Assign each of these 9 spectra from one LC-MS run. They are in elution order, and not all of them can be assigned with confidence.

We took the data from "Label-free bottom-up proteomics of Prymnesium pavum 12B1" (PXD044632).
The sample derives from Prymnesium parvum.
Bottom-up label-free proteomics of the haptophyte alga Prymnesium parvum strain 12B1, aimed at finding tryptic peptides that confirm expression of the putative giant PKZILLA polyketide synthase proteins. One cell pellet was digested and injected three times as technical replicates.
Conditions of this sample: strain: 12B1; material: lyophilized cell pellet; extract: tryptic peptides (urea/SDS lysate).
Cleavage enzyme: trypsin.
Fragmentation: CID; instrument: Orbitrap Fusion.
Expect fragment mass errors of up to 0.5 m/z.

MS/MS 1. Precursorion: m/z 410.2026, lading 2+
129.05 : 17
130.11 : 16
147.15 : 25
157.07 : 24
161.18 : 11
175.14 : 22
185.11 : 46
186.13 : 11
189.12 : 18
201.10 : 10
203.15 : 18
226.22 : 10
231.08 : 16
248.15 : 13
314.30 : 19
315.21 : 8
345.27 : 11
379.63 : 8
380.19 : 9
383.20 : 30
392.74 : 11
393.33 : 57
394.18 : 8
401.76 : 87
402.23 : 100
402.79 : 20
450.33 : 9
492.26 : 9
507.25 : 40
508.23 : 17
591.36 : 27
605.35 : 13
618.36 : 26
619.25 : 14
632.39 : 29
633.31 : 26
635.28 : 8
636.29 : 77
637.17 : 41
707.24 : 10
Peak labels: none
ID: unknown
Observed mass: 818.391 Da

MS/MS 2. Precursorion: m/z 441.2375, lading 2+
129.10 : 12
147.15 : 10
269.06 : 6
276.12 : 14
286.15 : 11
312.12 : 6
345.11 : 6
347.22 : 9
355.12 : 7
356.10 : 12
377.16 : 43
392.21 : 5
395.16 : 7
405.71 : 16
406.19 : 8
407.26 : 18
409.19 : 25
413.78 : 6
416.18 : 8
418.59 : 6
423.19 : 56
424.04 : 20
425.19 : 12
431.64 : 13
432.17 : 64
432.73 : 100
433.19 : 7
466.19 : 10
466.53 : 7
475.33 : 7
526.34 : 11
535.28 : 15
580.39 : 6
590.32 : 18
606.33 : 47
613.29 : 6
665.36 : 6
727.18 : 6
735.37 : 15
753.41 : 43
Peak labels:
| m/z | ion |
|---|---|
| 147.15 | y1 +K |
| 475.33 | y4 +VTQ |
| 590.32 | y5 +D |
| 753.41 | y6 +Y |
| 377.16 | y6^2 |
| 407.26 | b3 +KYD |
| 735.37 | b6 +VTQ |
| 129.10 | y1-H2O |
| 432.73 | precursor-H2O^2 |
ID: KYDVTQK [weak, 55%]
Observed mass: 880.460 Da

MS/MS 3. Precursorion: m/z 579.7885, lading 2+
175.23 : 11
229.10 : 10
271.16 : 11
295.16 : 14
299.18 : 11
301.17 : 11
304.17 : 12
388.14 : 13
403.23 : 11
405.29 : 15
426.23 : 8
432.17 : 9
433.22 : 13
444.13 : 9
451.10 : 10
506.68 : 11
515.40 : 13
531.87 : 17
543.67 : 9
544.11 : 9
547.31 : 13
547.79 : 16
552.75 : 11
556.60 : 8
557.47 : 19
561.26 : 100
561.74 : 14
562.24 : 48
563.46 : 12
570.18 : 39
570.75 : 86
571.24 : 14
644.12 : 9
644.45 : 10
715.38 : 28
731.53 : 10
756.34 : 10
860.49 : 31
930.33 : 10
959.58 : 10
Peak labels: none
ID: unknown
Observed mass: 1157.562 Da

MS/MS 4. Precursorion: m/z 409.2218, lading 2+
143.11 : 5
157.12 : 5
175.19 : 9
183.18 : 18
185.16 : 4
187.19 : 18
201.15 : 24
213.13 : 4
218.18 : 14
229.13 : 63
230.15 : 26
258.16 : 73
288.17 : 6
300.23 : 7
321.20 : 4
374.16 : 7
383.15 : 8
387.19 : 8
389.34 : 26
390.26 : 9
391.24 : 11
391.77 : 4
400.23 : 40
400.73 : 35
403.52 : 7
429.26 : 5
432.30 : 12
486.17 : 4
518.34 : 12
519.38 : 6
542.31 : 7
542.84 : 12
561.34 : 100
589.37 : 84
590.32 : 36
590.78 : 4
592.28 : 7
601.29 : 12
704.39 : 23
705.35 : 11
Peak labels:
| m/z | ion |
|---|---|
| 175.19 | y1 +R |
| 288.17 | y2 +L |
| 389.34 | y3 +T |
| 518.34 | y4 +E |
| 589.37 | y5 +A |
| 704.39 | y6 +D |
| 229.13 | b2 +LD |
| 300.23 | b3 +A |
| 429.26 | b4 +E |
| 157.12 | y1-H2O |
| 201.15 | a2 |
| 400.23 | precursor-H2O^2 |
| 390.26 | y3+i |
| 590.32 | y5+i |
| 705.35 | y6+i |
ID: LDAETLR [strong, 95%]
Mods: none; Backbone bonds with an ion: 6 of 6; Source protein: Annexin (AB1Y20_019486, A0AB34JUP8); Residues: 408-414; Observed mass: 816.429 Da

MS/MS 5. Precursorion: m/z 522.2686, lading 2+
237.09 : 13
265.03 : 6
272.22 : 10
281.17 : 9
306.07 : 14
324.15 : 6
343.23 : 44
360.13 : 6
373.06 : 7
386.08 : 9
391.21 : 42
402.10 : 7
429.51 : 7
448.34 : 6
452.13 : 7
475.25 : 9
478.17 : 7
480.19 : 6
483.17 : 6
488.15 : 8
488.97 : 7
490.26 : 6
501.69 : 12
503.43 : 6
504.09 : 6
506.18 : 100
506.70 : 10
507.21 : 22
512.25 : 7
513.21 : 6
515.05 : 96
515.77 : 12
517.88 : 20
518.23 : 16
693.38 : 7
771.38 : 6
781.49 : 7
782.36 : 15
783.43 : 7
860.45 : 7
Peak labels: none
ID: no reliable match
Observed mass: 1042.523 Da

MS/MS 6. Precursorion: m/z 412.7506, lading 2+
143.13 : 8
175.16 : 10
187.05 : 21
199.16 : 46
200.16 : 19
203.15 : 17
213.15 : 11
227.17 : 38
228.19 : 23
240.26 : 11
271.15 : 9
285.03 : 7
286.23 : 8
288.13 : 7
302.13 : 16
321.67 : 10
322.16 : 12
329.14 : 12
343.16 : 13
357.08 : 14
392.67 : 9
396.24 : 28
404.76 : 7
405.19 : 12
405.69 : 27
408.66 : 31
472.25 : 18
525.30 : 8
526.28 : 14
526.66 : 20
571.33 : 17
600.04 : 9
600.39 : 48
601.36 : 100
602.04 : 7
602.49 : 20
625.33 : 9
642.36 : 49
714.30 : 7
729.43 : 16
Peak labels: none
ID: none found
Observed mass: 823.487 Da

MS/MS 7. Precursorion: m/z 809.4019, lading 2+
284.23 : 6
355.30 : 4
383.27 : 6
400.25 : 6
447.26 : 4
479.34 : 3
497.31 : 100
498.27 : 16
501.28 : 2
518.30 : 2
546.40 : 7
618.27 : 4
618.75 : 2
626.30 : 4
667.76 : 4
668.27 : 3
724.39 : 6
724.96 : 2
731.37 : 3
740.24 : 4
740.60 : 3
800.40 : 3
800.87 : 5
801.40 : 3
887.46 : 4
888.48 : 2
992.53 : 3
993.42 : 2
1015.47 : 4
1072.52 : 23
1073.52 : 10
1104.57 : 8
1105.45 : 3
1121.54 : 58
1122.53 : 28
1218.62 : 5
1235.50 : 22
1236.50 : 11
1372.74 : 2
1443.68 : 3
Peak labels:
| m/z | ion |
|---|---|
| 731.37 | y6 |
| 1015.47 | y8 +HF |
| 740.24 | b7 |
| 887.46 | b8 +F |
| 1443.68 | b13 |
| 626.30 | y5-H2O |
| 800.40 | precursor-H2O^2 |
| 888.48 | b8+i |
ID: MLSSSPHFSDLLQR [weak, 50%]
Observed mass: 1616.789 Da

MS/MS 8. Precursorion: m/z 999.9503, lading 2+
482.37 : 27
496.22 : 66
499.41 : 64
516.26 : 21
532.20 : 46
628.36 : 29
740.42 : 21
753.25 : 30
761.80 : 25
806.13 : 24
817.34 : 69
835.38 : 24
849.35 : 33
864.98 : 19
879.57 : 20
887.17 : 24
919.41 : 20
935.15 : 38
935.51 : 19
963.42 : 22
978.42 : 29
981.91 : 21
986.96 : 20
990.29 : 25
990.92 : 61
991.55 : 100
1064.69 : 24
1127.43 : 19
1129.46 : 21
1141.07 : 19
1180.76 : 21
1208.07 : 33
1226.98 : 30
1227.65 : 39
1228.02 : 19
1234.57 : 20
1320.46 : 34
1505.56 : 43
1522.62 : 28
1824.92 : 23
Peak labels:
| m/z | ion |
|---|---|
| 499.41 | y4 |
| 628.36 | y5 +E |
| 991.55 | y8 +YAE |
| 496.22 | y8^2 |
| 1522.62 | y13 |
| 761.80 | y13^2 |
| 835.38 | y14^2 +F |
| 1824.92 | b16 |
| 482.37 | y4-NH3 |
| 740.42 | y6-NH3 |
| 935.51 | y16-H2O^2 |
| 990.92 | precursor-H2O^2 |
ID: [Gln->pyro-Glu]-QFAFPMSTDYAEEPARR [strong, 90%]
Mods: cyclisation to pyroglutamate on the N-terminus; Backbone bonds with an ion: 6 of 16; Source protein: Acetyl-CoA carboxylase (AB1Y20_014521, A0AB34IBJ9); Residues: 1243-1259; Observed mass: 1997.886 Da

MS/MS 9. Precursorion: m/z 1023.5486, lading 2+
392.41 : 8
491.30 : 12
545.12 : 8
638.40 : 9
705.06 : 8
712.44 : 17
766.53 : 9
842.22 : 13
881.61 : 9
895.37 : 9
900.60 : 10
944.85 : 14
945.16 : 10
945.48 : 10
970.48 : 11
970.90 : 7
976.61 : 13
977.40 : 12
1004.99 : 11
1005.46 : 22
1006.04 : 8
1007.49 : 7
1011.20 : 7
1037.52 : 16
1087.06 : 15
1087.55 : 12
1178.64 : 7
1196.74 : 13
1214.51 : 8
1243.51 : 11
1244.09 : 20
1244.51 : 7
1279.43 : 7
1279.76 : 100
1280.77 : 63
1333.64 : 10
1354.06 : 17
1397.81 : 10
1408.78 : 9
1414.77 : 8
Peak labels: none
ID: unassigned
Observed mass: 2045.083 Da